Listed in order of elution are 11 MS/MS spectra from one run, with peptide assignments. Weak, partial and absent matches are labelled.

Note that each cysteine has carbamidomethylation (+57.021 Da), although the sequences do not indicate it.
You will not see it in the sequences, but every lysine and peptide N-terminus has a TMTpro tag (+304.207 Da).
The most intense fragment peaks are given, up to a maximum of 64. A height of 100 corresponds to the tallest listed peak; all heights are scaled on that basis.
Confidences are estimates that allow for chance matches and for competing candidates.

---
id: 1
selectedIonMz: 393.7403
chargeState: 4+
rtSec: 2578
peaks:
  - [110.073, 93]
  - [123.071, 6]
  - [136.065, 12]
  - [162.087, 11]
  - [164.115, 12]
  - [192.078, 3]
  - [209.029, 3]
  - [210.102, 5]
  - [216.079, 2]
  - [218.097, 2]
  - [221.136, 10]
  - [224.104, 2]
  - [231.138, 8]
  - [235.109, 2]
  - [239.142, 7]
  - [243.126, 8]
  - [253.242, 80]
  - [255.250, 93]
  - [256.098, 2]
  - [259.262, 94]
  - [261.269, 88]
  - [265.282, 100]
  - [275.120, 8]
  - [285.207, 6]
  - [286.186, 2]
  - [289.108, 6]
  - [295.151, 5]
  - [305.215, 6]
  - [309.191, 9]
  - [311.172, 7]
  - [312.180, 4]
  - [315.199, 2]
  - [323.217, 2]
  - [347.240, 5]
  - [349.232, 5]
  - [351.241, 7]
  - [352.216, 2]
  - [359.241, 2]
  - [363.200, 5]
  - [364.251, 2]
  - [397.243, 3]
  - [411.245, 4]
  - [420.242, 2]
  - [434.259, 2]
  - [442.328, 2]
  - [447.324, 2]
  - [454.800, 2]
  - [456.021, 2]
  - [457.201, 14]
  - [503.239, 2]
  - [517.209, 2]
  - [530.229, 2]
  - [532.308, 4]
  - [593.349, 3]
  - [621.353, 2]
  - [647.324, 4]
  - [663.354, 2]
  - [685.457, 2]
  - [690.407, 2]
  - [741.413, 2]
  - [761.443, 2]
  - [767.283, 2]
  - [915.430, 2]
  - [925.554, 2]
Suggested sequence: no reliable match
Observed mass: 1570.932 Da

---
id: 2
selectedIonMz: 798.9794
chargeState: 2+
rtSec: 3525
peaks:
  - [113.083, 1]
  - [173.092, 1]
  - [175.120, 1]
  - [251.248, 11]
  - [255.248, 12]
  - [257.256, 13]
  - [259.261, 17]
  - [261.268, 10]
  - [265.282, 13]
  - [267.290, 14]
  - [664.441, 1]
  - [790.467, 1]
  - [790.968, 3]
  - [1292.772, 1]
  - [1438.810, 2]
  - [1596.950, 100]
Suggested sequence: unknown
Observed mass: 1595.944 Da

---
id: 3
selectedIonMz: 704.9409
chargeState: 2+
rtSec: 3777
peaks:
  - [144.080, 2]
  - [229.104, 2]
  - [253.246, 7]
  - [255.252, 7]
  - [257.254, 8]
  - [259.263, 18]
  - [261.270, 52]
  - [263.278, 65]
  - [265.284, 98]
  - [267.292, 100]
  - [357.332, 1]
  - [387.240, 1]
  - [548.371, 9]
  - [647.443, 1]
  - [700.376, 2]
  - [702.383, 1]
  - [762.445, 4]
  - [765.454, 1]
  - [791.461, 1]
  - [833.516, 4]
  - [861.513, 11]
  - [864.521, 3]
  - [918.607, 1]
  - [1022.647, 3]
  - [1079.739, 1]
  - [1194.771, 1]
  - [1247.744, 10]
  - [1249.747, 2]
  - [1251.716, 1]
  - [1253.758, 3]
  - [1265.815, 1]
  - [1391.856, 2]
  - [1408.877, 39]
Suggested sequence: no reliable match
Observed mass: 1407.867 Da

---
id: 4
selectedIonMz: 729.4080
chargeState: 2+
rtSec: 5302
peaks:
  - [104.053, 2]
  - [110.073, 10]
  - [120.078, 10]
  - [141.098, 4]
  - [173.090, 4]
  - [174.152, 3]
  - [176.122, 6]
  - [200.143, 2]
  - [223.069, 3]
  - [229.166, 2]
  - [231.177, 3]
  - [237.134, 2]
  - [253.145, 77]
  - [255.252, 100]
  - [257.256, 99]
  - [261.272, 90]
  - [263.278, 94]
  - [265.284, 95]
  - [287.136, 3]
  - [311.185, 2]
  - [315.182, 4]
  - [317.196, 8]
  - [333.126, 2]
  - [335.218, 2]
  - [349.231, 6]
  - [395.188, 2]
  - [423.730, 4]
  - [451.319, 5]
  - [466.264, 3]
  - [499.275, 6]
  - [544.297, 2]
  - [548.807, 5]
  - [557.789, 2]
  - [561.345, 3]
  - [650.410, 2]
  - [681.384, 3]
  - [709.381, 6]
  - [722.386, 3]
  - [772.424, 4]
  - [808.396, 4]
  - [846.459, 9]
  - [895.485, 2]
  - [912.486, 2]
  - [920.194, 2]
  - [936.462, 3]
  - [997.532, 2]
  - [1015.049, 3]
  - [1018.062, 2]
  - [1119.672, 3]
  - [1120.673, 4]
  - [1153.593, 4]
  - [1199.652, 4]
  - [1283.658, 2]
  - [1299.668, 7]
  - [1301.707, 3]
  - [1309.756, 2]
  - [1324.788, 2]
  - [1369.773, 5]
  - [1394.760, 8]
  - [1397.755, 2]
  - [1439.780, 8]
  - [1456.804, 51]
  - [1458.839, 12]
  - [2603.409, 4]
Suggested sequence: none found
Observed mass: 1456.801 Da

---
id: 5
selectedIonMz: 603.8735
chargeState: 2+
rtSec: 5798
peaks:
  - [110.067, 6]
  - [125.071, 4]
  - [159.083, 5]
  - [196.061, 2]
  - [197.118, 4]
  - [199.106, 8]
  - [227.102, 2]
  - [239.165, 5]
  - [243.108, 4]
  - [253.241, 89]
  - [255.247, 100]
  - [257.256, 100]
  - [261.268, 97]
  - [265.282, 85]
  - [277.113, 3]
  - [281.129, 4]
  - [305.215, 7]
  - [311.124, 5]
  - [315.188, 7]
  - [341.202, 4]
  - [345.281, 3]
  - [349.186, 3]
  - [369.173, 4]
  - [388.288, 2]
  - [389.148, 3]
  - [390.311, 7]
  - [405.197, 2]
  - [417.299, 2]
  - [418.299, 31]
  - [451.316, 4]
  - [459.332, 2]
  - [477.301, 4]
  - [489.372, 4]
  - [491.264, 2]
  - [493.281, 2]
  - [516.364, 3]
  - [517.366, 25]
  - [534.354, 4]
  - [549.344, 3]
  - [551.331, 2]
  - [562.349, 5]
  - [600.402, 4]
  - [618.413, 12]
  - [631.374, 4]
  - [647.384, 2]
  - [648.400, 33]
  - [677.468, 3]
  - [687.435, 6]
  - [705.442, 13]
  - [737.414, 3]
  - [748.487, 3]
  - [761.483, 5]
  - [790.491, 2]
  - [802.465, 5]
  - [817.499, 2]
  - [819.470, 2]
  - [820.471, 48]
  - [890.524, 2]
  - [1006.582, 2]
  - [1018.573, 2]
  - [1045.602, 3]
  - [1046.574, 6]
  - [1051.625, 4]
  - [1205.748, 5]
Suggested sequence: unidentified
Observed mass: 1205.732 Da

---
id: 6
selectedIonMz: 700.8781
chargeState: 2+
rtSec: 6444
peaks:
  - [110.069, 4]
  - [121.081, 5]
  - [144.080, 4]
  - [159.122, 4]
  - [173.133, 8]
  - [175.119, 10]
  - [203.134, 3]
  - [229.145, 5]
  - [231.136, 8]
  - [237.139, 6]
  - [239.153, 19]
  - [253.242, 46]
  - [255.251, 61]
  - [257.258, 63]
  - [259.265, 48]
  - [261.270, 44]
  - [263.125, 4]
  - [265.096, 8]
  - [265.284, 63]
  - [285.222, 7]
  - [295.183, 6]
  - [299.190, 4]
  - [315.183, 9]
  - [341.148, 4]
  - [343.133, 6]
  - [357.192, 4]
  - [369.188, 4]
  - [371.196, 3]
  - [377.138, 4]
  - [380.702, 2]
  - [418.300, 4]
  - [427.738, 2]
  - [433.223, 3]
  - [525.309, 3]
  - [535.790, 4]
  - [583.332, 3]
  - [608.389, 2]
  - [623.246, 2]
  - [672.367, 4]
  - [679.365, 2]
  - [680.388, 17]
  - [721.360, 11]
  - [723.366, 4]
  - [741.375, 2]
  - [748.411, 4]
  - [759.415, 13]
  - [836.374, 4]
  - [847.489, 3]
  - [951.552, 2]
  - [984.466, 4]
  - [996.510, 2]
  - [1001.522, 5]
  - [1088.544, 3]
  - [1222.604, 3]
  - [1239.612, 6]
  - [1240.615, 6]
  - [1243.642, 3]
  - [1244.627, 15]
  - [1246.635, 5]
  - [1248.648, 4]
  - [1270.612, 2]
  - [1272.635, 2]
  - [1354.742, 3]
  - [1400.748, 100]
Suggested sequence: unknown
Observed mass: 1399.742 Da

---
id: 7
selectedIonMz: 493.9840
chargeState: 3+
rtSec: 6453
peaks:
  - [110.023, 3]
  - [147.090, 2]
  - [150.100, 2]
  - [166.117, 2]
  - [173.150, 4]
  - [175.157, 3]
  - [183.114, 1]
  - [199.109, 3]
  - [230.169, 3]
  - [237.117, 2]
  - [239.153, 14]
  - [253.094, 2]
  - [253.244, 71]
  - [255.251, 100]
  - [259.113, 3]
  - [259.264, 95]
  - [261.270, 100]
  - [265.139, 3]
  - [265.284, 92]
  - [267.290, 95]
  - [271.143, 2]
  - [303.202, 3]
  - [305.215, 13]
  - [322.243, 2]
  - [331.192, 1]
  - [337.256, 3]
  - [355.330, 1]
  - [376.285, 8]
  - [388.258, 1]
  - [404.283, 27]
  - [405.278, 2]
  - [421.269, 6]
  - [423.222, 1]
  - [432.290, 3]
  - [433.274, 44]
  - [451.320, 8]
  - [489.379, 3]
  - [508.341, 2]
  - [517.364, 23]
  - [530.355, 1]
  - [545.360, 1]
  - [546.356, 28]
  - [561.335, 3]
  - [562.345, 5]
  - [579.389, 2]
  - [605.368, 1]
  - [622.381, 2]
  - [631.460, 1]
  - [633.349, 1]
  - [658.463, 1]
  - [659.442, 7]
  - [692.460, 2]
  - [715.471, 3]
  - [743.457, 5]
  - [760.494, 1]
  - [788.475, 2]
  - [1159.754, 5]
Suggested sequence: QLLELQK
Match probability: 0.70
Lower-ranked matches: other (prob. 0.30)
Observed mass: 1478.930 Da
Fragment matches: 451.320 y1 | 692.460 y3 | 433.274 b1 | 546.356 b2 | 659.442 b3 | 788.475 b4 | 562.345 y2-NH3 | 405.278 a1 | 760.494 a4 | 305.215 intact tag

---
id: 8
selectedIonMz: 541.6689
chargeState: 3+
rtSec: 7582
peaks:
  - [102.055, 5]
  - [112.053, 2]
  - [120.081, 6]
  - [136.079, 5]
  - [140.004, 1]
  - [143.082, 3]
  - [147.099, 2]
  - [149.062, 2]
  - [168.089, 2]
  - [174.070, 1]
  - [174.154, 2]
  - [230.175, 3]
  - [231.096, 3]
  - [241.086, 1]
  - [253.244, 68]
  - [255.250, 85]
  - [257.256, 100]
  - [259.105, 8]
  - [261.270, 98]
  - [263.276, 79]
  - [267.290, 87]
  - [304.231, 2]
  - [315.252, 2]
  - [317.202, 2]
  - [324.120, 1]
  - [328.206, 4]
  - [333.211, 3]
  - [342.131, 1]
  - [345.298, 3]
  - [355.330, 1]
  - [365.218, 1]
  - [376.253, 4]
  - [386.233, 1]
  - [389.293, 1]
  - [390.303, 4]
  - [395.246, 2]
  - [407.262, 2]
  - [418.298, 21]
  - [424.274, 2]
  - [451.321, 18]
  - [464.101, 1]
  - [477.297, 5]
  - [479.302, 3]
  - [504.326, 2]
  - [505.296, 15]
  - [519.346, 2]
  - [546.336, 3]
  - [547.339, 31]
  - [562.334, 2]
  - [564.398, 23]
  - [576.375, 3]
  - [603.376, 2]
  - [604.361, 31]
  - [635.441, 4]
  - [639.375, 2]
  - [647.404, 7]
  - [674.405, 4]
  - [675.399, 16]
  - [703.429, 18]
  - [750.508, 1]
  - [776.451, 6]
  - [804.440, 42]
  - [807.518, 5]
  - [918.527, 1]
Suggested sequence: IEQELAAIK
Match probability: 0.90
Error: -3.2 ppm
Observed mass: 1621.985 Da
Fragment matches: 451.321 y1 | 564.398 y2 | 635.441 y3 | 418.298 b1 | 547.339 b2 | 675.399 b3 | 804.440 b4 | 390.303 a1 | 519.346 a2 | 647.404 a3 | 776.451 a4 | 102.055 imm E

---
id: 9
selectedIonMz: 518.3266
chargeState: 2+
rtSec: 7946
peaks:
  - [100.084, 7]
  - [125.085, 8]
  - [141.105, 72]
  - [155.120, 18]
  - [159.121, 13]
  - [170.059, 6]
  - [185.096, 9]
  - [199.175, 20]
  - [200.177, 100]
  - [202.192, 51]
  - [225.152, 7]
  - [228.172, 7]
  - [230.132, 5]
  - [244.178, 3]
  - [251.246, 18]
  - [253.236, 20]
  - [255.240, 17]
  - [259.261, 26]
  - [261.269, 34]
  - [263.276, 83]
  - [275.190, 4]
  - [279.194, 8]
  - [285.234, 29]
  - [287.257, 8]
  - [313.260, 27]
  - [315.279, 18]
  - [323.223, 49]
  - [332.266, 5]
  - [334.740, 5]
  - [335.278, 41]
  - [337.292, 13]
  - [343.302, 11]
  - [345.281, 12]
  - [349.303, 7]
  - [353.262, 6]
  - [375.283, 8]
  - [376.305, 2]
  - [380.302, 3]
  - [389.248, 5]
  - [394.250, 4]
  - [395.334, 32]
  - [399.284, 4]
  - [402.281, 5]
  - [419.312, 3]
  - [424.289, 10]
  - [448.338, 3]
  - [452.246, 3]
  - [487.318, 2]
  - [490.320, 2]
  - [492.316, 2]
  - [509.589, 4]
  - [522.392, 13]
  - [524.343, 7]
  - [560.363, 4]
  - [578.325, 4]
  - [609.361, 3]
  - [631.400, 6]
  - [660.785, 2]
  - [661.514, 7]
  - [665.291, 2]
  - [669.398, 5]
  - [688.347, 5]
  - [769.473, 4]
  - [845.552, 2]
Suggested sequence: unknown
Observed mass: 1034.639 Da

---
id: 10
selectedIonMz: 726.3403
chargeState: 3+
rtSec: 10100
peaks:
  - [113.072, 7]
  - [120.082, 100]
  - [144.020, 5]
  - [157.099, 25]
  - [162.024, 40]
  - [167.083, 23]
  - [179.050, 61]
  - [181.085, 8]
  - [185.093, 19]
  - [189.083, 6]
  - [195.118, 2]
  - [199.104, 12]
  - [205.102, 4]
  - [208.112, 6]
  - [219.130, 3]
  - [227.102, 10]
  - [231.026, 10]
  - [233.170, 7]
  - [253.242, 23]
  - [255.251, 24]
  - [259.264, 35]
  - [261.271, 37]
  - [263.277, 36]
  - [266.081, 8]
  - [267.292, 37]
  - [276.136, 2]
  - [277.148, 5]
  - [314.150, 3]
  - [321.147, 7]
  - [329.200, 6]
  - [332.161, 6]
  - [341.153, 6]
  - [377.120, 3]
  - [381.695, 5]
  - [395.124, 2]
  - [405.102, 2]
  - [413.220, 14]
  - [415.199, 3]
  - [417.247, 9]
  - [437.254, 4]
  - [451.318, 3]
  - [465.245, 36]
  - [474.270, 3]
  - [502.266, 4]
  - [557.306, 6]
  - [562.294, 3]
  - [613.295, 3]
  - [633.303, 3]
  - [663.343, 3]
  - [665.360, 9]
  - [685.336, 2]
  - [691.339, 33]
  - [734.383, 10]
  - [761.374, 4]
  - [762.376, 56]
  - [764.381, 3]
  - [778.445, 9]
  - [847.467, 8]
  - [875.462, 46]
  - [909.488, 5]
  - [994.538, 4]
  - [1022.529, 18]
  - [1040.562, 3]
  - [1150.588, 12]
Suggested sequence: unassigned
Observed mass: 2175.999 Da

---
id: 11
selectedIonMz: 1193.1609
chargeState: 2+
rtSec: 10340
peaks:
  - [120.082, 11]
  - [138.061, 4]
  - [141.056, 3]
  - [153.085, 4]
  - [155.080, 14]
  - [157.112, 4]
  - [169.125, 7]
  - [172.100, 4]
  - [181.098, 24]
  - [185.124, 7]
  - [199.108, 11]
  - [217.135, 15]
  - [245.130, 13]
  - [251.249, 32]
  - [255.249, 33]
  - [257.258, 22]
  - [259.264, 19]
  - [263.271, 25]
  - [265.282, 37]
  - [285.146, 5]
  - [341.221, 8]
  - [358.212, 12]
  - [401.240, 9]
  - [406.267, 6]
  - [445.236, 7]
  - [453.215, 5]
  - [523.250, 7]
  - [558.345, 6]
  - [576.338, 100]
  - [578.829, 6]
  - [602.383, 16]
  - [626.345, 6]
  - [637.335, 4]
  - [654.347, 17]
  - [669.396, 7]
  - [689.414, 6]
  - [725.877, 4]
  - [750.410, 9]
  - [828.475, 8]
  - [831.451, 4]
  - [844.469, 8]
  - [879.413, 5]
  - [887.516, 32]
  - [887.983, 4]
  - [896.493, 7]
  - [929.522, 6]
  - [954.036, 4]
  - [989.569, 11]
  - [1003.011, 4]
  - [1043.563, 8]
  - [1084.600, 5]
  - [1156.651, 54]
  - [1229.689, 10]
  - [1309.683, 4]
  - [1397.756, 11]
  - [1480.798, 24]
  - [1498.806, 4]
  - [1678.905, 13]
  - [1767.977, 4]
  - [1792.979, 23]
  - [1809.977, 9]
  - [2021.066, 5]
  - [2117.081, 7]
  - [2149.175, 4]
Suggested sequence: VTPINDLPGADTSSYVK
Match probability: 0.30
Lower-ranked matches: other (prob. 0.70)
Observed mass: 2384.307 Da
Fragment matches: 887.516 y5 | 602.383 b3 | 1397.756 b11 | 1498.806 b12 | 1480.798 b12-H2O

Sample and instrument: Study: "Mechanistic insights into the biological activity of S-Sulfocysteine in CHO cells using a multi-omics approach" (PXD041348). The sample was obtained from Cricetulus griseus. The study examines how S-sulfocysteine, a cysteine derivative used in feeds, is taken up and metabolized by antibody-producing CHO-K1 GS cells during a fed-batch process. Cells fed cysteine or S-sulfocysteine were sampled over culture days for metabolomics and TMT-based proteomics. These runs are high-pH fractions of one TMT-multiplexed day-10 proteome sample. Experimental condition: run type: fraction series; strain: CHO-K1 GS; material: cells; extract: tryptic peptides, high pH reversed-phase fraction; fraction: fraction 3. Peptides were produced with trypsin as the protease. Measurements were performed with timsTOF Pro as the instrument.